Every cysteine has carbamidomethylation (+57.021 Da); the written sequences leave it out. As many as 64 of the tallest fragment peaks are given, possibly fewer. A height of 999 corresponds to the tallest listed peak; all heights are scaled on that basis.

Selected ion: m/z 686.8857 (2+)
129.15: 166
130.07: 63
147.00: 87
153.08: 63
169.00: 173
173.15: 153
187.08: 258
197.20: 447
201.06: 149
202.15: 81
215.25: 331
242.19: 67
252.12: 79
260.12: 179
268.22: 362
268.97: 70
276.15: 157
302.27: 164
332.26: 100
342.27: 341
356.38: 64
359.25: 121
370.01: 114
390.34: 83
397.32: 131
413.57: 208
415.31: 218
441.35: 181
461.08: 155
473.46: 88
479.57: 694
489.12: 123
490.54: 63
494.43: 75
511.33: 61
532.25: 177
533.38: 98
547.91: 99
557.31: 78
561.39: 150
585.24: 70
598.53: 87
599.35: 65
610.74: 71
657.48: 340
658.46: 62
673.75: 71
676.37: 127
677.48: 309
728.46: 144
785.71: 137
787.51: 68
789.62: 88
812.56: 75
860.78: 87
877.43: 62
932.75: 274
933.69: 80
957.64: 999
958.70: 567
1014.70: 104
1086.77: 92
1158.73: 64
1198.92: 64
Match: (pyro)-QVMVFKPSNVLK, probability 99%
Chemical formula: C64H105N15O16S
Theoretical neutral mass: 1371.7584 Da
Error: -1.2 ppm
Matched intensity: 20%
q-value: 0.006
Protein's organism: Methylorubrum extorquens
Order taken from the database: Q1-M3, P7-S8, N9-K12
Marked peaks: 473.46: y4, 657.48: y6, 785.71: y7, 932.75: y8, 342.27: b3, 441.35: b4, 129.15: y1-H2O, 242.19: y2-H2O, 1014.70: b9 or y9-NH3, 677.48: parent-H2O^2+, 658.46: y6 iso1, 933.69: y8 iso1

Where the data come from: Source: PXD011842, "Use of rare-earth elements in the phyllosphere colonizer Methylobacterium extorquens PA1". The sample was sourced from Methylorubrum extorquens PA1. Sample conditions: strain: PA1; material: bacterial cells. Protease for the digest: trypsin. How were the spectra acquired? On Orbitrap Fusion, using HCD. The fragment scans are low resolution (about ±0.5 m/z).